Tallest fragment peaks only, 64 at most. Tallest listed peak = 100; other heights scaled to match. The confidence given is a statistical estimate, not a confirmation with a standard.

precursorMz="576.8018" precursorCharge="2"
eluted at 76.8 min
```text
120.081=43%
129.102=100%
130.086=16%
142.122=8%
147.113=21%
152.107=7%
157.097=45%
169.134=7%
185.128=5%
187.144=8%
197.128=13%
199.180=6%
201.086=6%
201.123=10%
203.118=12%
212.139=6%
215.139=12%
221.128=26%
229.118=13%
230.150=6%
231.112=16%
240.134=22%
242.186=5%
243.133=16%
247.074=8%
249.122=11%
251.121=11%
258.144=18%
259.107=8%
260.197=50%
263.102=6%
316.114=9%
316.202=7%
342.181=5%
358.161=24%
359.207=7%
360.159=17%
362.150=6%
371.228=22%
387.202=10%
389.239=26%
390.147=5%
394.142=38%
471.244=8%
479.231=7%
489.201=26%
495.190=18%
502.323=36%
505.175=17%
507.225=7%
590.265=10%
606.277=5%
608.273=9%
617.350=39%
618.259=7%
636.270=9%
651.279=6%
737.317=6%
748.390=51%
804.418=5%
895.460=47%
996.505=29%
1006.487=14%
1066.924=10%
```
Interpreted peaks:
ion	m/z
y1	147.113
y2	260.197
y3	389.239
y4	502.323
y5	617.350
y6	748.390
y7	895.460
y8	996.505
b1	157.097
b2	258.144
b5	651.279
b8	1006.487
y1-NH3	130.086
y2-H2O	242.186
y3-H2O	371.228
b2-H2O	240.134
b3-H2O	387.202
a1	129.102
a2	230.150
int. DL-CO	201.123
int. LE-CO	215.139
int. TF-CO	221.128
int. DL	229.118
int. TF-H2O	231.112
int. LE	243.133
int. MD	247.074
int. TF	249.122
int. DLE	358.161
int. MDL	360.159
int. FMD	394.142
int. DLEL	471.244
int. MDLE	489.201
int. TFMD	495.190
int. FMDL	507.225
F immonium	120.081
Proposed peptide: (+43.01)-LTFMDLELK (prob. 99%)
PTMs: carbamylation on the N-terminus
Formula: C52H85N11O16S
Theoretical neutral mass: 1151.5896 Da
Share of listed intensity explained: 79%
Protein match: Structural maintenance of chromosomes flexible hinge domain-containing protein 1 (SMCHD1, A6NHR9)
Residues: 526-534
Organism: Homo sapiens
Neutral mass: 1151.589 Da

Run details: Sample from Homo sapiens. Experimental condition: clinical group: histologically normal; time: adult; material: CD4+ T cells; extract: basic reversed-phase peptide fractionation; method: basic reversed-phase fractionation, LTQ Orbitrap Elite; fraction: 15. The proteins had been digested by trypsin. Precursor fragmentation: HCD.